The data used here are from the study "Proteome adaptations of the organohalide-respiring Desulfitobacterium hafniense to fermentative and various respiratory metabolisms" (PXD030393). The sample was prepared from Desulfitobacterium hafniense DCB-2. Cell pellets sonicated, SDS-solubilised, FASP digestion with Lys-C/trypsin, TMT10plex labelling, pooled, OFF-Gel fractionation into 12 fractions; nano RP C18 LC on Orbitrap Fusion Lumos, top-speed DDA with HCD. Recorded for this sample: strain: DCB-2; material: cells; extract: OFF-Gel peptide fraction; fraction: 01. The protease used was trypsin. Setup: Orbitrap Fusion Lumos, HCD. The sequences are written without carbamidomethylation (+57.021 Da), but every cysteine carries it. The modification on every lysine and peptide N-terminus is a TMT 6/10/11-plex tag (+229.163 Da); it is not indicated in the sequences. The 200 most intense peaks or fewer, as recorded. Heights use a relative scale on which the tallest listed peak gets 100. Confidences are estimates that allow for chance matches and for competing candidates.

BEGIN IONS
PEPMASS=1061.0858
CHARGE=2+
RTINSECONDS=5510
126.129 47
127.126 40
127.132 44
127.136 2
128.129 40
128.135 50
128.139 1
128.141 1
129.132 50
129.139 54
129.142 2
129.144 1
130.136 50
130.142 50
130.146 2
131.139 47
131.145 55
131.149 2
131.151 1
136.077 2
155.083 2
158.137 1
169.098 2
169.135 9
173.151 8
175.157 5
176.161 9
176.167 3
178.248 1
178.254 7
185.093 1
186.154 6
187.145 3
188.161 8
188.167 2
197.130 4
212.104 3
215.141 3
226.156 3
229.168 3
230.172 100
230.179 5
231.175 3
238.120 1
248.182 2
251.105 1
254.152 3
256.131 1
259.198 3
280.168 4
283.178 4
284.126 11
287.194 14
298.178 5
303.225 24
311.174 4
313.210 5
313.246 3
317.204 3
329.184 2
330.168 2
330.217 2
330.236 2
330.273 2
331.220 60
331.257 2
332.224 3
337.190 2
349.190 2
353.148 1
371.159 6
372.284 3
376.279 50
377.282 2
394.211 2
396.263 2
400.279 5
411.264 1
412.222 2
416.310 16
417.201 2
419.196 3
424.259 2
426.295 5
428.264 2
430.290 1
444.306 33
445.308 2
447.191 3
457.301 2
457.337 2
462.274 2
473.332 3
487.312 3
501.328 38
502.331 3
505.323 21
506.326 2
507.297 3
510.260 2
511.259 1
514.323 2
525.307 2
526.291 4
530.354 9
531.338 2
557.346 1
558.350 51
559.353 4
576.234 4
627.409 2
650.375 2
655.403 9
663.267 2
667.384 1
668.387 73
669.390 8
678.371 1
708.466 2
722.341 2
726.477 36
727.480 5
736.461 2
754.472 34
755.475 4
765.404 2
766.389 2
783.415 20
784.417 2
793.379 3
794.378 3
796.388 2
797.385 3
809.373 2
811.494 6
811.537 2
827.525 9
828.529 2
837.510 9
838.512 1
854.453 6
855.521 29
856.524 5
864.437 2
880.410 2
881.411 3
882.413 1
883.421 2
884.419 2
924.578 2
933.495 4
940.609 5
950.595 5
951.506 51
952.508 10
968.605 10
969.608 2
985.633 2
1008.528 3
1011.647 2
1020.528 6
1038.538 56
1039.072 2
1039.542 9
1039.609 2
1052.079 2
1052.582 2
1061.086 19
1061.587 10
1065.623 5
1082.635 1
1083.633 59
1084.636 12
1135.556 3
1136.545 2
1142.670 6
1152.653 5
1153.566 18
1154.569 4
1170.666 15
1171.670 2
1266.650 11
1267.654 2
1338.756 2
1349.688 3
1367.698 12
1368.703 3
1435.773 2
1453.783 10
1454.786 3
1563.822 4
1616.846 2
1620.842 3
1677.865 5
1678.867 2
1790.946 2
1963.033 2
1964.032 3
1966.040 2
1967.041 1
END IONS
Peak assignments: y(1) +K = 376.279 | y(2) +E = 505.323 | y(3) +Y = 668.387 | y(4) +D = 783.415 | y(5) +A = 854.453 | y(6) +P = 951.506 | y(7) +S = 1038.538 | y(8) +D = 1153.566 | y(9) +L = 1266.650 | y(10) +T = 1367.698 | y(12) +PV = 1563.822 | y(13) +G = 1620.842 | y(14) +G = 1677.865 | y(15) +L = 1790.946 | b(1) +T = 331.220 | b(2) +L = 444.306 | b(3) +G = 501.328 | b(4) +G = 558.350 | b(5) +P = 655.403 | b(6) +V = 754.472 | b(7) +T = 855.521 | b(8) +L = 968.605 | b(9) +D = 1083.633 | b(10) +S = 1170.666 | b(12) +PA = 1338.756 | b(13) +D = 1453.783 | b(14) +Y = 1616.846 | y(2)-H2O = 487.312 | y(3)-H2O = 650.375 | y(4)-H2O = 765.404 | y(4)-NH3 = 766.389 | y(6)-H2O = 933.495 | y(7)-H2O = 1020.528 | y(8)-H2O = 1135.556 | y(8)-NH3 = 1136.545 | y(10)-H2O = 1349.688 | b(2)-H2O = 426.295 | b(6)-H2O = 736.461 | b(7)-H2O = 837.510 | b(8)-H2O = 950.595 | b(9)-H2O = 1065.623 | b(10)-H2O = 1152.653 | b(13)-H2O = 1435.773 | a(1) = 303.225 | a(2) = 416.310 | a(3) = 473.332 | a(4) = 530.354 | a(5) = 627.409 | a(6) = 726.477 | a(7) = 827.525 | a(8) = 940.609 | a(10) = 1142.670 | precursor-H2O(2+) = 1052.079 | precursor(2+) = 1061.086 | internal GP = 155.083 | internal PA = 169.098 | internal PV-CO = 169.135 | internal SP = 185.093 | internal TL-CO = 187.145 | internal PV = 197.130 | internal GGP = 212.104 | internal TL = 215.141 | internal SPA-H2O = 238.120 | internal GPV = 254.152 | internal SPA = 256.131 | internal PVT-H2O = 280.168 | internal PAD = 284.126 | internal PVT = 298.178 | internal GGPV = 311.174 | internal TLD = 330.168 | internal DSPA = 371.159 | internal PVTL = 411.264 | internal TLDS = 417.201 | internal PADY = 447.191 | internal PVTLD = 526.291 | internal PADYE = 576.234 | imm Y = 136.077 | intact tag = 230.172 | tag reporter = 126.129 | tag reporter = 127.126 | tag reporter = 127.132 | tag reporter = 127.136 | tag reporter = 128.129 | tag reporter = 128.135 | tag reporter = 128.139 | tag reporter = 128.141 | tag reporter = 129.132 | tag reporter = 129.139 | tag reporter = 129.142 | tag reporter = 129.144 | tag reporter = 130.136 | tag reporter = 130.142 | tag reporter = 130.146 | tag reporter = 131.139 | tag reporter = 131.145 | tag reporter = 131.149 | tag reporter = 131.151 | intact tag M+1 = 231.175 | b(1) M+1 = 332.224 | y(1) M+1 = 377.282 | b(2) M+1 = 445.308 | b(3) M+1 = 502.331 | y(2) M+1 = 506.326 | b(4) M+1 = 559.353 | y(3) M+1 = 669.390 | a(6) M+1 = 727.480 | b(6) M+1 = 755.475 | y(4) M+1 = 784.417 | a(7) M+1 = 828.529 | b(7)-H2O M+1 = 838.512 | b(7) M+1 = 856.524 | y(6) M+1 = 952.508 | b(8) M+1 = 969.608 | y(7) M+1 = 1039.542 | precursor-H2O(2+) M+1 = 1052.582 | precursor(2+) M+1 = 1061.587 | b(9) M+1 = 1084.636 | y(8) M+1 = 1154.569 | b(10) M+1 = 1171.670 | y(9) M+1 = 1267.654 | y(10) M+1 = 1368.703 | b(13) M+1 = 1454.786 | y(14) M+1 = 1678.867
Proposed peptide: TLGGPVTLDSPADYEK
Confidence: confident, 99%
Elemental formula: C89[13C]8H155N19[15N]2O31; Mass error: +7.7 ppm; Share of listed intensity explained: 89%; Source protein: Glycine--tRNA ligase beta subunit (glyS, B8FUJ0); Location: 190-205